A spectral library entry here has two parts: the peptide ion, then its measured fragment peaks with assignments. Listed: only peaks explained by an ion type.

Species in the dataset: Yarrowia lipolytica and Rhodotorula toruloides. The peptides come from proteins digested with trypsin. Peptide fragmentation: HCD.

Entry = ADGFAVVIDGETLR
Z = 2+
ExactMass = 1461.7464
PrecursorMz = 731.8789
120.08 <148> <Imm-F>
175.12 <93> <y1>
219.11 <69> <int(FA)>
276.14 <72> <int(GFA)>
363.16 <152> <a4>
391.16 <170> <b4>
444.19 <92> <b5-H2O>
462.20 <213> <b5>
561.26 <101> <b6>
575.31 <336> <y5>
642.33 <76> <b7-H2O>
690.34 <292> <y6>
803.43 <496> <y7>
902.49 <999> <y8>
1001.56 <475> <y9>
1072.60 <401> <y10>
Probability: 99%

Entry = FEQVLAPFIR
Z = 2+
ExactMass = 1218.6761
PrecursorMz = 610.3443
120.08 <303> <Imm-F>
175.12 <108> <y1>
200.14 <65> <int(QV-CO)>
228.13 <62> <int(QV)>
240.10 <45> <int(EQ-H2O)>
249.12 <282> <a2>
258.11 <57> <int(EQ)>
277.12 <265> <b2>
302.18 <25> <y5(2+)>
339.16 <28> <int(EQV-H2O)>
341.22 <41> <int(QVL)>
357.18 <36> <int(EQV)>
405.18 <489> <b3>
476.25 <59> <a4>
504.24 <126> <b4>
532.32 <600> <y4>
586.33 <34> <y5-NH3>
603.36 <660> <y5>
617.33 <53> <b5>
716.44 <999> <y6>
815.51 <537> <y7>
926.54 <96> <y8-NH3>
943.57 <398> <y8>
Probability: 99%